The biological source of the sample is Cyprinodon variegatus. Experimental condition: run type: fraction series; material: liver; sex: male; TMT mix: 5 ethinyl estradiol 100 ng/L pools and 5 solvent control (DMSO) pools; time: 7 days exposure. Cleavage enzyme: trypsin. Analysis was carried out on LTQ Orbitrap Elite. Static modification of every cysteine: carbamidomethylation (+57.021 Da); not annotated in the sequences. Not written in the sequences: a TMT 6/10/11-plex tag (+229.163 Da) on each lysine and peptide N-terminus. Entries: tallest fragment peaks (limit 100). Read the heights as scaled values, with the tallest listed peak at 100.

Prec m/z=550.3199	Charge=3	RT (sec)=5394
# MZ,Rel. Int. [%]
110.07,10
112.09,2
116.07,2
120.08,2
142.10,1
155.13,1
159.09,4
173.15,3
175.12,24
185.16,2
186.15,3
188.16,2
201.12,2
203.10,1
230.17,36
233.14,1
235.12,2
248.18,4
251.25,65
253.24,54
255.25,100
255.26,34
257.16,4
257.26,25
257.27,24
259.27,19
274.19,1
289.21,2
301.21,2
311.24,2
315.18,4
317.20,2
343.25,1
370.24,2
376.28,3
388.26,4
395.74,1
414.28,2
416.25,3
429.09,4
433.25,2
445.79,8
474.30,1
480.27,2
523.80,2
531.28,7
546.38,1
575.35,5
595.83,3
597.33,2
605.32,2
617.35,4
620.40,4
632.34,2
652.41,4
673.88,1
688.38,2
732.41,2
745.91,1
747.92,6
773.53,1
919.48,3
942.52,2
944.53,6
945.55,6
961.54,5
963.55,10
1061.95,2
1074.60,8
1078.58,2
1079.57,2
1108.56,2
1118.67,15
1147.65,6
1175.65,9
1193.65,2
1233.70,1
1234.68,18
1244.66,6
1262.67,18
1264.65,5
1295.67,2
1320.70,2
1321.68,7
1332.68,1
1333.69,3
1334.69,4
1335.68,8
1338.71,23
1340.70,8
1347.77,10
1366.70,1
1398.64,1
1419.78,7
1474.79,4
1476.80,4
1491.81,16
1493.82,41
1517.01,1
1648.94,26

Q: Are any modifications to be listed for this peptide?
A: No modifications to list.

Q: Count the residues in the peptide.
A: It contains 10 residues.

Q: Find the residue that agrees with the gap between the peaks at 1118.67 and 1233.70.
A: The peaks are 115.03 apart, matching aspartate (D) with residue mass 115.03.

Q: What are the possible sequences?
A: WDGKETSLVR
Assignment confidence: very strong, 99%

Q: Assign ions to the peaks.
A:
m/z 230.17: cleaved tag
m/z 1648.94: precursor
m/z 175.12: y1
m/z 1234.68: a7
m/z 1262.67: b7
m/z 1118.67: y8
m/z 1175.65: b6
m/z 1074.60: b5
m/z 531.28: b2
m/z 1244.66: b7-H2O
m/z 945.55: b4
m/z 1147.65: a6
m/z 575.35: y5
m/z 617.35: y9^2
m/z 257.16: y2-NH3
m/z 388.26: a1
m/z 159.09: immonium W
m/z 416.25: b1
m/z 112.09: immonium R-NH3
m/z 688.38: b8^2
m/z 370.24: y3-NH3
m/z 474.30: y4
m/z 1233.70: y9
m/z 274.19: y2

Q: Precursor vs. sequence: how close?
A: That is an error of +1.7 ppm, since the calculated m/z is 550.3189.